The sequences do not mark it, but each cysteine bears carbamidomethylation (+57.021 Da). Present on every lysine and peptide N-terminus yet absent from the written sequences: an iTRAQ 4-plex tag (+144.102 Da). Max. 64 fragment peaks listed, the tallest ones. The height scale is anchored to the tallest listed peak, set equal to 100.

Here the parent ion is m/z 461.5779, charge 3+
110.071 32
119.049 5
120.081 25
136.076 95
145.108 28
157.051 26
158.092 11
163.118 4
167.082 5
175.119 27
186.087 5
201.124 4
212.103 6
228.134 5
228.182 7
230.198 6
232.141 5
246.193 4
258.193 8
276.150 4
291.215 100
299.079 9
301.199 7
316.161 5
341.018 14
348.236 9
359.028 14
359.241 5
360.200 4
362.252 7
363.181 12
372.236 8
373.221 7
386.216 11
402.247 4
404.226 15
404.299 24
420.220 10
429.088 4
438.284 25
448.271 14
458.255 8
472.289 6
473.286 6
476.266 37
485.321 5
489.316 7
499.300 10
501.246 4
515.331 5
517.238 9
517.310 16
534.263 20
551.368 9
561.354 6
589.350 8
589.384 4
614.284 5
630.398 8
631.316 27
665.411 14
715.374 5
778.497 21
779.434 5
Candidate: MSLLYPNSTGR
Confidence: 99%
PTMs: only the fixed ones; Molecular formula: C57[13C]3H99N16[15N]O18S; Monoisotopic mass: 1381.7146 Da; Error: -1.9 ppm; Bond coverage: 9 of 10; From protein: Peroxiredoxin-6 (Prdx6b, Q8BG37); Taxon: Mus musculus; Precursor neutral mass: 1381.712 Da; Order not shown by the fragments: S8-T9
Marked peaks:
175.119  y1
232.141  y2
420.220  y4
534.263  y5
631.316  y6
316.161  y6++
276.150  b1
363.181  b2
476.266  b3
589.350  b4
158.092  y1-NH3
517.238  y5-NH3
614.284  y6-NH3
458.255  b3-H2O
448.271  a3
561.354  a4
136.076  imm(Y)
145.108  cleaved tag

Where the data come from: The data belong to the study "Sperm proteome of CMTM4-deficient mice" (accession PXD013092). The biological source of the sample is Mus musculus. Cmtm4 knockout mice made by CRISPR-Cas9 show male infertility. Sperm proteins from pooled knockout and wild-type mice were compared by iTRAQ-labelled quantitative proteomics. Conditions of this sample: material: sperm; itraq mix: Cmtm4 knockout and wild type. The peptides come from proteins digested with trypsin. The spectra were recorded on Q Exactive.